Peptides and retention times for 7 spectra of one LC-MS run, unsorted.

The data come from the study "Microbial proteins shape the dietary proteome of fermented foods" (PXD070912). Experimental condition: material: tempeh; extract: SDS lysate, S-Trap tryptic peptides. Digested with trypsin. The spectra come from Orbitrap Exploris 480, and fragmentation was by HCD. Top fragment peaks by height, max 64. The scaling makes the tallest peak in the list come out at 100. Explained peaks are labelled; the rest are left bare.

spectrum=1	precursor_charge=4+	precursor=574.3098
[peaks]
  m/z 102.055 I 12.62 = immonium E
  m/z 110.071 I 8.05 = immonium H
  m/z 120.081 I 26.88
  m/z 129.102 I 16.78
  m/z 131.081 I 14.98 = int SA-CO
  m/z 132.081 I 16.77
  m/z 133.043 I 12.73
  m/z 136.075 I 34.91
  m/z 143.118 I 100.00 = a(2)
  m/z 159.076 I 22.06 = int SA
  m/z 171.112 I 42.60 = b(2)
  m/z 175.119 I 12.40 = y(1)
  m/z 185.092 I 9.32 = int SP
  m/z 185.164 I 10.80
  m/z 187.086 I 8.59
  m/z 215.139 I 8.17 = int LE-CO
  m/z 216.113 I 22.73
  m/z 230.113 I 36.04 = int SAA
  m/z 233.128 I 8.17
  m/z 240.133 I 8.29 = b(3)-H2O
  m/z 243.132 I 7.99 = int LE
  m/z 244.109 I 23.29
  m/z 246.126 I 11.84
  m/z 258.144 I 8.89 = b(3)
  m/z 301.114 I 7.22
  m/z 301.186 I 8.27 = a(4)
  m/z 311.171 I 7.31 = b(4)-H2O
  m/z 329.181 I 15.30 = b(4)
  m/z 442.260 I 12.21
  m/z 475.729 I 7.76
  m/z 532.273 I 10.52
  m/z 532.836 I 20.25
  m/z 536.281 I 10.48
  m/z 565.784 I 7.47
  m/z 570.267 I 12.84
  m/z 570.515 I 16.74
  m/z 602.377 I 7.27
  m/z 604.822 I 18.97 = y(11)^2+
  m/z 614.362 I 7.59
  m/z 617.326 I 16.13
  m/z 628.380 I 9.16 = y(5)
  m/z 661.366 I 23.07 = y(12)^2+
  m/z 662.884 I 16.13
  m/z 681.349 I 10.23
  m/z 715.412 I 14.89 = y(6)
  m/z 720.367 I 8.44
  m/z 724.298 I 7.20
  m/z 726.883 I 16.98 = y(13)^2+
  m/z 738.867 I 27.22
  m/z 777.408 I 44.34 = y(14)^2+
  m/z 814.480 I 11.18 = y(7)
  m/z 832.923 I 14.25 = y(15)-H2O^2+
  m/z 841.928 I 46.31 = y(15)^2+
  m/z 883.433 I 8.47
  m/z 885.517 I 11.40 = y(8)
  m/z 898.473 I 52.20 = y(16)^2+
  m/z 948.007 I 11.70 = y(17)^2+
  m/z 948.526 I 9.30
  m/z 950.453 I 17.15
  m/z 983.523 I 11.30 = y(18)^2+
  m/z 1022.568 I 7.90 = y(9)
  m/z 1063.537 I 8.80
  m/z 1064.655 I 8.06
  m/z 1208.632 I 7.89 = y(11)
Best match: AVSAAVLETMIGEHAVSPDLKR
Confidence: 0.85
Lower-ranked matches: AVSAAVLETMIGEHAVSPDIKR - 0.10
The I/L forms fit the peaks equally well.
tR = 79.0 min

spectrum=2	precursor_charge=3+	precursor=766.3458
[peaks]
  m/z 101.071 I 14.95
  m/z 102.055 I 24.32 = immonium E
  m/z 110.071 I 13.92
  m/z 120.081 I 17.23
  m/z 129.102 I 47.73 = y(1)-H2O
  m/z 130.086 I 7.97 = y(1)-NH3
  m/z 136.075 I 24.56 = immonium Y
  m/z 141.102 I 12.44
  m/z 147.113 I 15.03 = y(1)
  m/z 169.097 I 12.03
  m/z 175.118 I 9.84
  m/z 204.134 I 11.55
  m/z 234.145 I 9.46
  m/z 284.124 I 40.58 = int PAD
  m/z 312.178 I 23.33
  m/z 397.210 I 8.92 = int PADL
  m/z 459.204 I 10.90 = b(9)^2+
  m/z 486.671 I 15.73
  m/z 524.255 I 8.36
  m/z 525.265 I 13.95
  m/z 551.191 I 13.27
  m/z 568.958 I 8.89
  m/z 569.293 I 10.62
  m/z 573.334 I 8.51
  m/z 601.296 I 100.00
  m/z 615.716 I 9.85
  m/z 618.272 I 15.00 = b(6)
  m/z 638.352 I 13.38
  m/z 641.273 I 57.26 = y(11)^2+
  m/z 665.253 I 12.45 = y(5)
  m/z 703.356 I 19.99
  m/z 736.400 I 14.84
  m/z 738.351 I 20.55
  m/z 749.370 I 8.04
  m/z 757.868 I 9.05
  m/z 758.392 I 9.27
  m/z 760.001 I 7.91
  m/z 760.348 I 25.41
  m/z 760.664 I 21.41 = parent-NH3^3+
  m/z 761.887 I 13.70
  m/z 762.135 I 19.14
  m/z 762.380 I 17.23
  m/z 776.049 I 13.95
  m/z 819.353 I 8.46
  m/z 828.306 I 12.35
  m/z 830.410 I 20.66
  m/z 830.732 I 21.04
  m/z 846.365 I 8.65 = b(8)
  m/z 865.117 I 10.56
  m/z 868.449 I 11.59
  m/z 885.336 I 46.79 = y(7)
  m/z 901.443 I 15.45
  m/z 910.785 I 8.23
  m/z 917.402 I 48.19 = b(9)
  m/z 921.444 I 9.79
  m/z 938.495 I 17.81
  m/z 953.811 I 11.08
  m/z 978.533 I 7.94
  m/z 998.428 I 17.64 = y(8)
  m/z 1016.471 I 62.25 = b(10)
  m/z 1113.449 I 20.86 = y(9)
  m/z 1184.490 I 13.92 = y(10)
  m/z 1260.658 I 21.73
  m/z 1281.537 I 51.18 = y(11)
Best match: TSDAKDPMAVPADLGYDENC(cam)K
Confidence: 0.90
tR = 63.8 min

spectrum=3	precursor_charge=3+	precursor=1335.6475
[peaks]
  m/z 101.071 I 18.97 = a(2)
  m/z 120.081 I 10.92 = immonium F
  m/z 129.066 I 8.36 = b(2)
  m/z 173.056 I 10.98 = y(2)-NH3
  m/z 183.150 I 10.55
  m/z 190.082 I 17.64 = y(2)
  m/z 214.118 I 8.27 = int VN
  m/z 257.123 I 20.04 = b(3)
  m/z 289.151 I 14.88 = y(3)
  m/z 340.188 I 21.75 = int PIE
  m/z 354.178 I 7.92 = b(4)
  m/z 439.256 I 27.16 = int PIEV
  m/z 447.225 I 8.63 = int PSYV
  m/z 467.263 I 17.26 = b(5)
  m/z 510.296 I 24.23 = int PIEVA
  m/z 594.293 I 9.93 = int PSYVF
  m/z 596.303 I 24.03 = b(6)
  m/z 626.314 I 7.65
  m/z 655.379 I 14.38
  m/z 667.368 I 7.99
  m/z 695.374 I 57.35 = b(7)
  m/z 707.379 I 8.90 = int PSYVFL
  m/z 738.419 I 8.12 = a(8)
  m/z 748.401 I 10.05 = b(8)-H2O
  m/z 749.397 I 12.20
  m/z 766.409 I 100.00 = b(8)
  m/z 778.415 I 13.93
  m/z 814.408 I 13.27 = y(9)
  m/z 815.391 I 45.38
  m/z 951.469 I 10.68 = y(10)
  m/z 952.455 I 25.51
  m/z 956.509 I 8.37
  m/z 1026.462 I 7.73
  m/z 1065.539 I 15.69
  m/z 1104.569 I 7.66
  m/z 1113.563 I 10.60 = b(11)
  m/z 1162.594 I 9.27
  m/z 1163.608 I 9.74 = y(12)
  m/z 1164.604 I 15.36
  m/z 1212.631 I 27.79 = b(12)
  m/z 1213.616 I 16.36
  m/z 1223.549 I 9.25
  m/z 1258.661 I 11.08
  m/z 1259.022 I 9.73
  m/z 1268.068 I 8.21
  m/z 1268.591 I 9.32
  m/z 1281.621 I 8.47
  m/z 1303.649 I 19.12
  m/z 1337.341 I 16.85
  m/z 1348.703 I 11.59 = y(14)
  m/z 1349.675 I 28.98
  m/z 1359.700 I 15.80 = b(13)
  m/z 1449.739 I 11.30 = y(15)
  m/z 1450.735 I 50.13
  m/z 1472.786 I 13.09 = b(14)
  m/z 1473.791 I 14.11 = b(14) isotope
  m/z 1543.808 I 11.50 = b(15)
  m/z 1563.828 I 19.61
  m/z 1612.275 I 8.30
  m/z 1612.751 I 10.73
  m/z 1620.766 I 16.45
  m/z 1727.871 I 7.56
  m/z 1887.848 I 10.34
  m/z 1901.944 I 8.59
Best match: AGQPIEVAPSYVFLAC(cam)NQC(cam)SSYITGQVLHPNGGTVVNG
Confidence: 0.99
tR = 110.1 min

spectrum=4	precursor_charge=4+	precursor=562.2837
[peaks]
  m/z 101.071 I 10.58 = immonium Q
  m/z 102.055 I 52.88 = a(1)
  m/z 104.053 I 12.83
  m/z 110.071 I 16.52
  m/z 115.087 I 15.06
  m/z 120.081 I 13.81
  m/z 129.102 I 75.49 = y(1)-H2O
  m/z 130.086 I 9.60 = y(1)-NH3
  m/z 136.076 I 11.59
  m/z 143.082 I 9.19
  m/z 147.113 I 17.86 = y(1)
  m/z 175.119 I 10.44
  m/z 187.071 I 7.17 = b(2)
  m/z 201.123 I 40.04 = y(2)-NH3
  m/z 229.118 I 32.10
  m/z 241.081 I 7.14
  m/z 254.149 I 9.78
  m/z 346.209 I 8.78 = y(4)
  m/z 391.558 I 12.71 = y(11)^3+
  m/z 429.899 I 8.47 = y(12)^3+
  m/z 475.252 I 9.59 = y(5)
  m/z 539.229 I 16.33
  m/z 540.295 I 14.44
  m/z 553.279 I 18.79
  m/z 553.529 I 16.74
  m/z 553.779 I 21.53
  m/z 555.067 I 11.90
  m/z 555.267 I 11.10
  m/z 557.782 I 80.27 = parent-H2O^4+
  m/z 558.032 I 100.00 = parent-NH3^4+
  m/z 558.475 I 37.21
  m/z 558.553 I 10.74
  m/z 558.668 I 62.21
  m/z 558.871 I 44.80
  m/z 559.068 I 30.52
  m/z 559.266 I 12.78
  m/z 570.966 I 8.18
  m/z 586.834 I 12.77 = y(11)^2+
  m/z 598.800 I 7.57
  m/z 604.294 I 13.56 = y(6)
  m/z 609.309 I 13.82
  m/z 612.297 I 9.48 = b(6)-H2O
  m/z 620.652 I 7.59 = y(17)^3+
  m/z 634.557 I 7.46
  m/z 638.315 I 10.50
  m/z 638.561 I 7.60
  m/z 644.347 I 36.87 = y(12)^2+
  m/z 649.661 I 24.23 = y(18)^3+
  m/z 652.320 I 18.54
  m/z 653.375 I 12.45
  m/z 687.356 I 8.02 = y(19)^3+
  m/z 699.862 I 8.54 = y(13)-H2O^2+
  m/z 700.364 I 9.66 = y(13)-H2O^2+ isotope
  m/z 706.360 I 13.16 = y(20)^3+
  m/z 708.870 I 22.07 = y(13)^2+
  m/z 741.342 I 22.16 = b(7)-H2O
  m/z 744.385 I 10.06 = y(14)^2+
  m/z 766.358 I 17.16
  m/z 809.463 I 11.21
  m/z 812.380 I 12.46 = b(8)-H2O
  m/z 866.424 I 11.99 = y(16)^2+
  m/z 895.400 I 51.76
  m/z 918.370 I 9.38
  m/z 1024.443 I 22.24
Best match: EGISKDEAEDAKKQLEEAGAK
Confidence: 0.99
tR = 46.8 min

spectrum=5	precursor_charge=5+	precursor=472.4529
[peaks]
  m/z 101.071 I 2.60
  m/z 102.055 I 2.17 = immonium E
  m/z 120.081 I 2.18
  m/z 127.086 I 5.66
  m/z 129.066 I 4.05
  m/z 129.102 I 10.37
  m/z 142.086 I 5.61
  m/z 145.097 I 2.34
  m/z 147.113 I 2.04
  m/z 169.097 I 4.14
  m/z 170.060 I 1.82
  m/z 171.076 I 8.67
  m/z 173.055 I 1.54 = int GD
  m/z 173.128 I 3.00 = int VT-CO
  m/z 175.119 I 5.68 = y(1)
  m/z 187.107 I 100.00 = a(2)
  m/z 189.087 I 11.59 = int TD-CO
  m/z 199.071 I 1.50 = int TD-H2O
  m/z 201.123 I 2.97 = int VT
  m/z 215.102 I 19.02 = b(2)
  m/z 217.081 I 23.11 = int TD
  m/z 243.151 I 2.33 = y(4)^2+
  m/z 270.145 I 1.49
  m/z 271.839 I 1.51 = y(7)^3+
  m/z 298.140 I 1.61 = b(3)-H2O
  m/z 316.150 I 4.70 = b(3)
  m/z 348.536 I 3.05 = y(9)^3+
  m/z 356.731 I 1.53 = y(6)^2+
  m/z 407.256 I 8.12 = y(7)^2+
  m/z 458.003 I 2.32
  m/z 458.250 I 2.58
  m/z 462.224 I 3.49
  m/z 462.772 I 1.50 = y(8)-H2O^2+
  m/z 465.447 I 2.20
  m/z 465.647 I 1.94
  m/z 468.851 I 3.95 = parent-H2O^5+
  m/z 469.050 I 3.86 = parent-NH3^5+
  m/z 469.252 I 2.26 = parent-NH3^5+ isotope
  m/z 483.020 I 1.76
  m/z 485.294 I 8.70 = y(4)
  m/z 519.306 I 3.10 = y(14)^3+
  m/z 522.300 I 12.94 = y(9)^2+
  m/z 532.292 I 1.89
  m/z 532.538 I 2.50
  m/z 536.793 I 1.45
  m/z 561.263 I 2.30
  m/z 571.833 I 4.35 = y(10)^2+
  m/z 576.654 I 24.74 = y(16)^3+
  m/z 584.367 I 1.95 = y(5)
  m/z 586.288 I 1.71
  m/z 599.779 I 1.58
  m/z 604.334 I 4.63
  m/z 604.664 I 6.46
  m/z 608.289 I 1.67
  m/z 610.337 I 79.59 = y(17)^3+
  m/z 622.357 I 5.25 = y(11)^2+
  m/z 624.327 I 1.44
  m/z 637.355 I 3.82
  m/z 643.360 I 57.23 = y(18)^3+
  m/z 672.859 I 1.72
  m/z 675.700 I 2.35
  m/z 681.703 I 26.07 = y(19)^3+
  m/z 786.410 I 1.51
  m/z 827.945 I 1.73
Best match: DVTDVTGDRGVTVTETKVPGRR
Confidence: 0.99
tR = 47.9 min

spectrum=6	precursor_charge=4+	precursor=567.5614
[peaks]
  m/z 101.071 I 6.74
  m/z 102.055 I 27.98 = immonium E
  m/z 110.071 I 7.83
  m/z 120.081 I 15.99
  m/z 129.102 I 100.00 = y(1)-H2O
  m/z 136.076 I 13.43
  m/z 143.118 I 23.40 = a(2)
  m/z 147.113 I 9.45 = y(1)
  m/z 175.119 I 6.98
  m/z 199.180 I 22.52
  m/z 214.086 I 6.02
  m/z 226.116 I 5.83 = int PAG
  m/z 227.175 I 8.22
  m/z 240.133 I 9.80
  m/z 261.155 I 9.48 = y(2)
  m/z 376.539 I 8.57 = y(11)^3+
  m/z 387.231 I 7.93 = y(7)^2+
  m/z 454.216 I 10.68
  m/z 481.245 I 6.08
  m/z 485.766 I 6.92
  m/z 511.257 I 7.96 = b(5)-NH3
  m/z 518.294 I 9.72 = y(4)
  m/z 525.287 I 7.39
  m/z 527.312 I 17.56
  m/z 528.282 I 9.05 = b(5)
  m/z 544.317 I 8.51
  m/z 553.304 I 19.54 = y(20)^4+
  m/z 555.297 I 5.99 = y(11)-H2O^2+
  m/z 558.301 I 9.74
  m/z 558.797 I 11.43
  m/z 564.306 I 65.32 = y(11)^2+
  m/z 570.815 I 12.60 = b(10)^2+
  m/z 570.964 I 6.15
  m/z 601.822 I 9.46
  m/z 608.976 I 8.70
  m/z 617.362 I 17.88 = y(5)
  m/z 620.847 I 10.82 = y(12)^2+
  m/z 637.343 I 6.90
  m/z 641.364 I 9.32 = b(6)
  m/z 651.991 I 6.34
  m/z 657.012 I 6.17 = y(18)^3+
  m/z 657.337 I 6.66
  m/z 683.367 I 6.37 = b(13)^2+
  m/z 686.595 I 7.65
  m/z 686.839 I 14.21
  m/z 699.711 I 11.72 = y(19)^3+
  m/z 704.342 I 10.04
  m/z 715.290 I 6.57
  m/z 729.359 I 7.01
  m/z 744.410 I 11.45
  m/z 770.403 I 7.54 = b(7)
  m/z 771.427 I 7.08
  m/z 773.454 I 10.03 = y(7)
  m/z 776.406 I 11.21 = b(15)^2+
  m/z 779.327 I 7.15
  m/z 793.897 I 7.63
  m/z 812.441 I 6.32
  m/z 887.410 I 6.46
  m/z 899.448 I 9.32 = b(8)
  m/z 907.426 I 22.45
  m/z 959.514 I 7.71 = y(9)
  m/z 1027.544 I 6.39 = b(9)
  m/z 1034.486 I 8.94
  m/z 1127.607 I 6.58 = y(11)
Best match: GLKDNIEEKLPAGEGVVKENK
Confidence: 0.99
tR = 50.6 min

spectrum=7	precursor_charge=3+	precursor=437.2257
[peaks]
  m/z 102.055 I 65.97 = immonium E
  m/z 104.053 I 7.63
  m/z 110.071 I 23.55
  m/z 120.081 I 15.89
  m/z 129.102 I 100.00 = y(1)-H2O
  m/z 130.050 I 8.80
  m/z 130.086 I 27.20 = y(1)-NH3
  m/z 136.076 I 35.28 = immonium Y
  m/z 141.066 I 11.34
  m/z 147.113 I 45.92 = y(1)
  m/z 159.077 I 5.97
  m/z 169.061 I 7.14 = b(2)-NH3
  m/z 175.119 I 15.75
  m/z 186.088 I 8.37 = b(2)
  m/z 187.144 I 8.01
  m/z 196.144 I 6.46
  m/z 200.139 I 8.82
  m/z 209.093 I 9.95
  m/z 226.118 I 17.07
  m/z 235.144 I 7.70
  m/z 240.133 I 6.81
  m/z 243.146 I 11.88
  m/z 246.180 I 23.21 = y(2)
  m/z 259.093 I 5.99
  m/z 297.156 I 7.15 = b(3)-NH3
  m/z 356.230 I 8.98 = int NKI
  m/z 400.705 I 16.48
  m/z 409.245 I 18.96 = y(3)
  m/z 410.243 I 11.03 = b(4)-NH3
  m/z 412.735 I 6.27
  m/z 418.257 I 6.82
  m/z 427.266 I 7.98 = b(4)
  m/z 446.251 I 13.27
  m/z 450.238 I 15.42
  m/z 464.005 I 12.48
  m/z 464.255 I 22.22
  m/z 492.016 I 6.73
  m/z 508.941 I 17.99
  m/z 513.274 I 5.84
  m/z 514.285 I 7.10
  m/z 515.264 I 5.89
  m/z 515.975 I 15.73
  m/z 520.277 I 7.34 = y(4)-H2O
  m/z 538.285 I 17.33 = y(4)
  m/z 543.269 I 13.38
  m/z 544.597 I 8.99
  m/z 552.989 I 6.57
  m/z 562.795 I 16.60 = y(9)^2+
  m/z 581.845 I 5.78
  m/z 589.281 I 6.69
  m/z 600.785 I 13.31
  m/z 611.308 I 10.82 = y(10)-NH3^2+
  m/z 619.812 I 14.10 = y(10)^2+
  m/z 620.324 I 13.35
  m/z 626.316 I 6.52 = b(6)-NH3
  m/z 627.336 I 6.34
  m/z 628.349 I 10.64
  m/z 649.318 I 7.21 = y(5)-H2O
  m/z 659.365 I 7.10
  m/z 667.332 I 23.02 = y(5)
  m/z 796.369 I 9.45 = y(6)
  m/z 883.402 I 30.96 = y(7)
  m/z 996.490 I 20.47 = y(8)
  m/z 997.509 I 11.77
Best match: ANKISEEEYVK
Confidence: 0.99
tR = 37.9 min